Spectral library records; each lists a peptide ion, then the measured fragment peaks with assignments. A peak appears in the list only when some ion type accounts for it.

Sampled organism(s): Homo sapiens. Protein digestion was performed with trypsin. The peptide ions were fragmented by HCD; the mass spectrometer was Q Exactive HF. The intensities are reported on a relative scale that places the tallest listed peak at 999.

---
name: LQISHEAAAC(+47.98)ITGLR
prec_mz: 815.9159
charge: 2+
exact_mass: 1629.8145
mz_array: [158.092, 175.119, 225.123, 242.149, 288.202, 345.225, 446.273, 559.357, 595.284, 708.368, 710.348, 779.394, 850.445, 921.481, 1072.491]
intensity_array: [52, 669, 49, 130, 101, 552, 999, 264, 39, 102, 47, 125, 164, 302, 43]
ion: ["y1-NH3", "y1", "b2-NH3", "b2", "y2", "y3", "y4", "y5", "y11^2+", "b6", "y6", "b7", "b8", "b9", "b10"]
Assignment confidence: 90%